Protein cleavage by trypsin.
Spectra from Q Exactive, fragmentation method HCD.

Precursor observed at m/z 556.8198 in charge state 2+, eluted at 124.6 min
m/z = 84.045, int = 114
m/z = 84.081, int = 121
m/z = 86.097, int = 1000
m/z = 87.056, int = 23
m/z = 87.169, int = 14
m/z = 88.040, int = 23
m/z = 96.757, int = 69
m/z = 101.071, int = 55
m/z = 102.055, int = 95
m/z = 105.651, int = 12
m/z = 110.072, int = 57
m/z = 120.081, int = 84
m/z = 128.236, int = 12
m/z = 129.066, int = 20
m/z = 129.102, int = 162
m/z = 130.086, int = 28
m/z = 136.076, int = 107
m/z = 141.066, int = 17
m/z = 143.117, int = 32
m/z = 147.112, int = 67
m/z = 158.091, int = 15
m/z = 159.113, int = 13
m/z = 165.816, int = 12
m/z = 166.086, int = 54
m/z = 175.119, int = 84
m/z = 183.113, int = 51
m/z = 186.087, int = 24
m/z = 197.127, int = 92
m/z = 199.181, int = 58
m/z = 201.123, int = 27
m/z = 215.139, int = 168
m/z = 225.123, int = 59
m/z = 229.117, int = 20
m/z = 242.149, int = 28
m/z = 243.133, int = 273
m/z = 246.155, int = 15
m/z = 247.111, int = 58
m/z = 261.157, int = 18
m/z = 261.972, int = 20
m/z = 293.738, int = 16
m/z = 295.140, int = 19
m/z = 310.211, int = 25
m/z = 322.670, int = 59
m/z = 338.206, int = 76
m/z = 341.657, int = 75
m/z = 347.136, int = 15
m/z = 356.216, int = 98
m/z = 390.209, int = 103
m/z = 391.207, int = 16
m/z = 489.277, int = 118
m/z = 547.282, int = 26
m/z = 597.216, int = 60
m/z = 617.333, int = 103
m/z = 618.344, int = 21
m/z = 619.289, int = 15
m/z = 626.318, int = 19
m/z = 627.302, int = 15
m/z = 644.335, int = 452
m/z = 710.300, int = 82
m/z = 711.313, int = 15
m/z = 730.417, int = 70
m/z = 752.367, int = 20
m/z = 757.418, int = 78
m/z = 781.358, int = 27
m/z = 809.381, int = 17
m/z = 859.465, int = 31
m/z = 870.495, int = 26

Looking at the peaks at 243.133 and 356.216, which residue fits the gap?
The residue mass of leucine or isoleucine (L/I) is 113.084, which matches the gap of 113.083.

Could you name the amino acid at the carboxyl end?
It is lysine (K).

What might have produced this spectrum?
ELIIPSQANK, 0.99

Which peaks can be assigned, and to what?
y1 = 147.112; y2 = 261.157; y5 = 547.282; y6 = 644.335; y6 2+ = 322.670; y7 = 757.418; y8 = 870.495; b2 = 243.133; b3 = 356.216; y1-H2O = 129.102; y1-NH3 = 130.086; y6-H2O = 626.318; y6-NH3 = 627.302; b2-H2O = 225.123; b3-H2O = 338.206; a1 = 102.055; a2 = 215.139; internal AN-CO = 158.091; internal AN = 186.087; Imm-E-H2O = 84.045; Imm-K-NH3 = 84.081; Imm-L/I = 86.097; Imm-N = 87.056; Imm-Q = 101.071

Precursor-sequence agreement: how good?
theoretical_mz=556.8191; error=+1.2 ppm.

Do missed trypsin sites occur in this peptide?
Missed cleavages: none.

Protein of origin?
NADH-ubiquinone oxidoreductase chain 1 (nad1, Q1AGX4, Trichoplax adhaerens), residues 66 to 75.

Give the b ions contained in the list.
b2 and b3.